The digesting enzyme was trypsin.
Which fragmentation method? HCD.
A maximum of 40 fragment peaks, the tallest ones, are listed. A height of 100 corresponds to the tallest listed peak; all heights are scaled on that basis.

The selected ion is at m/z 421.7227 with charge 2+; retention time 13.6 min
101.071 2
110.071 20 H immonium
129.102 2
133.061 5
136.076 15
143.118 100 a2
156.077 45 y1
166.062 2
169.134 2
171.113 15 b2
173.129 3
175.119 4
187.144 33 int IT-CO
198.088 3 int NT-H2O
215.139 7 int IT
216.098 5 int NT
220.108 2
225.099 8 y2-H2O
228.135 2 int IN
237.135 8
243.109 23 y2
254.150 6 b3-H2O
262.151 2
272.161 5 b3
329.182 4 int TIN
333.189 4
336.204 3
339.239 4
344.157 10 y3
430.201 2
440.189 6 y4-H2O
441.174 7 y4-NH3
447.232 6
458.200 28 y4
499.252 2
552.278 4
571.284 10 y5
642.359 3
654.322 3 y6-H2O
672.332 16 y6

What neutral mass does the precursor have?
Applying (m/z − 1.00728) × 2 yields 841.431 Da.

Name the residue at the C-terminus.
Histidine, written H.

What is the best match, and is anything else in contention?
1. GITINTSH: 99%

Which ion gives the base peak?
That's a2 at m/z 143.118, in other words the first 2 residues (GI), charge 1+, minus CO.

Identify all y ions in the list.
y1, y2, y3, y4, y5 and y6.

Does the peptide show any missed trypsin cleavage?
Missed cleavages: none.

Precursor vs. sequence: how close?
That is an error of +1.7 ppm, since the calculated m/z is 421.7220.